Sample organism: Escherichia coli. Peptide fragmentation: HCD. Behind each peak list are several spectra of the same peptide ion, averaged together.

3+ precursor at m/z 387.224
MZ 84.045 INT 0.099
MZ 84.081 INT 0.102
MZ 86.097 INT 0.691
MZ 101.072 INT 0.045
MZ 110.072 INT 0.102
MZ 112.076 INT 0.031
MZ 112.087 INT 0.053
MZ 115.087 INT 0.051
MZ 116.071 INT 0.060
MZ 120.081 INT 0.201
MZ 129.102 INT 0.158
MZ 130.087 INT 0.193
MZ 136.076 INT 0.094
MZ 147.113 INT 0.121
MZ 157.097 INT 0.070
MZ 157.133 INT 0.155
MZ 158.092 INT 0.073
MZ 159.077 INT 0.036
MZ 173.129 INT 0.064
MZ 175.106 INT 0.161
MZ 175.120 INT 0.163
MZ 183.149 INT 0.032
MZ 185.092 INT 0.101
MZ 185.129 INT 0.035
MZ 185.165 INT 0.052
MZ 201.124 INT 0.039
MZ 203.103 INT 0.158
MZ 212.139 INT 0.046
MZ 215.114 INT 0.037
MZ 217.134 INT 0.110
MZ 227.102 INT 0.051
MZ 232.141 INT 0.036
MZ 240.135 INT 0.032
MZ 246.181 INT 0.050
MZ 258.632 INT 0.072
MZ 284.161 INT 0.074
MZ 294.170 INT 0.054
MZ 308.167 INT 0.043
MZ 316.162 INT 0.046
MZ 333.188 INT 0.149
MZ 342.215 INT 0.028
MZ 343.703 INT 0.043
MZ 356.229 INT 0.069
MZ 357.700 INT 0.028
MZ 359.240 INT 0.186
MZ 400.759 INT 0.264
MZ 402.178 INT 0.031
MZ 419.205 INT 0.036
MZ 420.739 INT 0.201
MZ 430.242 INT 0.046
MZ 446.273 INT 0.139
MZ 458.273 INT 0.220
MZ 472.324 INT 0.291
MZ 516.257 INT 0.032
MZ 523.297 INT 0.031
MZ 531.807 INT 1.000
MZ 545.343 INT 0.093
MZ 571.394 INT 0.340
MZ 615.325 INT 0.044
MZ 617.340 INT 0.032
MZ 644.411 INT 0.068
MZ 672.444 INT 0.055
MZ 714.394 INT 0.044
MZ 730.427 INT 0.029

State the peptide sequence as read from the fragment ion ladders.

At charge 3+, a precursor m/z of 387.224 gives a neutral mass of 1158.650 Da.

y series read C-terminus first; origin at water plus a proton (19.018):
y1 175.120: +156.102 = R
y2 232.141: +57.021 = G
y3 333.188: +101.047 = T
y4 446.273: +113.085 = L/I
y5 545.343: +99.070 = V
y6 644.411: +99.068 = V
The last y ion falls 515.25 short of MH+, which corresponds to residues not identified by this step

b ladder as read from the N-terminus, with a proton (1.007) as the base:
b ion 516.257: +515.250 = residues not identified by this step
b ion 615.325: +99.068 = V
b ion 714.394: +99.069 = V

Reading, N- to C-terminus: <gap 515.250>VVLTGR (unresolved stretches are given as masses). Mass does not tell L from I, so L stands for either.

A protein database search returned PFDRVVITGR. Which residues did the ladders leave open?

PFDR accounts for the 515.250 gap (calc. 515.249).
Peptide mass: 1158.651 Da (calculated).

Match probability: 0.99
What each peak is: 86.097 immonium L/I; 112.087 immonium R-NH3; 120.081 immonium F; 158.092 y1-NH3; 159.077 internal TG; 175.120 y1; 215.114 y2-NH3; 217.134 a2; 232.141 y2; 258.632 b4^2; 308.167 b5^2; 316.162 y3-NH3; 333.188 y3; 357.700 b6^2; 400.759 y7^2; 419.205 internal FDR; 446.273 y4; 458.273 y8^2; 516.257 b4; 523.297 y9-NH3^2; 531.807 y9^2; 545.343 y5; 615.325 b5; 644.411 y6; 714.394 b6